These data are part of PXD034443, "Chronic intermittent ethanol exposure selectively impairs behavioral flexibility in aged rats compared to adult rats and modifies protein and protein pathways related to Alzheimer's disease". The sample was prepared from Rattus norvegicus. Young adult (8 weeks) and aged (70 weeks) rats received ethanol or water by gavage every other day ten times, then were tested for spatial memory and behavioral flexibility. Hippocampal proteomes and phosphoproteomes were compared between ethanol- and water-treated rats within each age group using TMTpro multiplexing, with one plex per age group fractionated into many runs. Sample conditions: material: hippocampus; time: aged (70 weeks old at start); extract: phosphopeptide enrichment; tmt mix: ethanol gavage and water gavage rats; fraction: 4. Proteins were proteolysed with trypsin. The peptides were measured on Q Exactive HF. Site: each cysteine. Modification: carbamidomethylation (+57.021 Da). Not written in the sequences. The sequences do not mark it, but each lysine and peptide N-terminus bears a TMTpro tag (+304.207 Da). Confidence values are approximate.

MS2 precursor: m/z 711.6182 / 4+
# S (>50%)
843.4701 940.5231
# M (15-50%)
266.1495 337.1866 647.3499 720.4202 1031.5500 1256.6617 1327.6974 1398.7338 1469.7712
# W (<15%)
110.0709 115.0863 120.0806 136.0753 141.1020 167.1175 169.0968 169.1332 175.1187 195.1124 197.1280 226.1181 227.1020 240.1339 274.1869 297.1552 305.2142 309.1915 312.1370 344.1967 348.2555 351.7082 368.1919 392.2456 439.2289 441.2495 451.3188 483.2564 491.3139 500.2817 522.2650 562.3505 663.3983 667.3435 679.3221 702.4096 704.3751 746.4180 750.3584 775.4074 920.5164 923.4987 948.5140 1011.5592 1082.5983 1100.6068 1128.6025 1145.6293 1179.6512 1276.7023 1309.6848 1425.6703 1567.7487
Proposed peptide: SVATGPMT(+79.97)PQAAAPPAAPPVFPEVR 0.99
Calculated monoisotopic mass: 2842.4413 Da; Intensity explained: 91%; Backbone bonds with an ion: 18 of 24; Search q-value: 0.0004; Source protein: G protein-regulated inducer of neurite outgrowth 1 (Gprin1, A0A8I6AJM0); Residues: 772-796
Marked peaks: y1 175.1187, y2 274.1869, y4 500.2817, y5 647.3499, y6 746.4180, y7 843.4701, y8 940.5231, y9 1011.5592, y10 1082.5983, y11 1179.6512, y12 1276.7023, b1 392.2456, b2 491.3139, b3 562.3505, b4 663.3983, b5 720.4202, b7 948.5140, b11 1425.6703, b13 1567.7487, y4-NH3 483.2564, y8-NH3 923.4987, b5-H2O 702.4096, b8-H3PO4 1031.5500, b9-H3PO4 1128.6025, b10-H3PO4 1256.6617, b11-H3PO4 1327.6974, b12-H3PO4 1398.7338, b13-H3PO4 1469.7712, a7 920.5164, int AP-CO 141.1020, int PP-CO 167.1175, int AP 169.0968, int PV-CO 169.1332, int PP 195.1124, int PV 197.1280, int PQ 226.1181, int PE 227.1020, int AAP 240.1339, int APP 266.1495, int PQA 297.1552, int AAPP 337.1866, int PVF 344.1967, int PQAA 368.1919, int PQAAA 439.2289, int PPVF 441.2495, int PPVFPE 667.3435, Imm-F 120.0806, whole tag 305.2142